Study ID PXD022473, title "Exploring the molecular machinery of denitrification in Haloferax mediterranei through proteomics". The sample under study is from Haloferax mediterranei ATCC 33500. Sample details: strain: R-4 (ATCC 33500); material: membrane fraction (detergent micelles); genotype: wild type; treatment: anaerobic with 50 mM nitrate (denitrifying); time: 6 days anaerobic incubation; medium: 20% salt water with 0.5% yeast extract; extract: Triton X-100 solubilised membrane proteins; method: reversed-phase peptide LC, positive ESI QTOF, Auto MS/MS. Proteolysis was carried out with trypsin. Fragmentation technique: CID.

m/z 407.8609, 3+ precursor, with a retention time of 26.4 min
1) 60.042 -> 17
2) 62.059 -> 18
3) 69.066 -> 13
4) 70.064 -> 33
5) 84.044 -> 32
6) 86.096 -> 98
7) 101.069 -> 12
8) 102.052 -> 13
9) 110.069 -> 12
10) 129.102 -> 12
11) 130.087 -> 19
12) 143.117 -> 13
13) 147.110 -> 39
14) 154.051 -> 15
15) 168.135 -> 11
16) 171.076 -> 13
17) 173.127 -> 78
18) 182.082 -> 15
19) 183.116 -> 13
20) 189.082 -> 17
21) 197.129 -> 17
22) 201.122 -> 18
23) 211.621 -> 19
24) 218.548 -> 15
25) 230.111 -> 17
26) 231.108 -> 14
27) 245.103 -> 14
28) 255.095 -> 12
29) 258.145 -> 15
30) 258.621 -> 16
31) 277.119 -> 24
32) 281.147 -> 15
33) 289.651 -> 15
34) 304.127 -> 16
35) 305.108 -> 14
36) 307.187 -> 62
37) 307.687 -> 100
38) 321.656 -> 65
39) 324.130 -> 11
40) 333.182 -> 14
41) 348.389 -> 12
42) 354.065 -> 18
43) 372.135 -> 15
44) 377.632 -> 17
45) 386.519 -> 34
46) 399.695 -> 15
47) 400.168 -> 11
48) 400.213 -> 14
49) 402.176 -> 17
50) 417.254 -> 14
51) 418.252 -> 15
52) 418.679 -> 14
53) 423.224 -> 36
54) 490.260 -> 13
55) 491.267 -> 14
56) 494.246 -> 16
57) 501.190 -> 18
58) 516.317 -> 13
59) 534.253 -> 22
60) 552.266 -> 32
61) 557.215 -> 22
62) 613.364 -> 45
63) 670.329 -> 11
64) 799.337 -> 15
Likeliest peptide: SM[Oxidation]HQGIEFQ[Deamidated]K
Estimated confidence: 95%
Other possibilities: nothing close
Mods: oxidation on M2 and deamidation on Q9 | Elemental formula: C52H80N14O18S | Theoretical neutral mass: 1220.5496 Da | Bonds covered: 6 of 9 | Protein match: PHA granule-associated protein PhaP (phaP, I3R9Z2) | Residues: 25-34 | Order taken from the database: S1-M2, Q4-G5, F8-Q9
Peak identities:
- immonium E-H2O, 84.044
- immonium L/I, 86.096
- immonium H, 110.069
- y1-H2O, 129.102
- y1-NH3, 130.087
- y1, 147.110
- b2-CH4SO, 171.076
- y2-H2O, 258.145
- y5 2+, 333.182
- b3, 372.135
- b7 2+, 400.168
- precursor-NH3 3+, 402.176
- y3, 423.224
- y8 2+, 494.246
- y4-H2O, 534.253
- y4, 552.266
- b5, 557.215
- b7, 799.337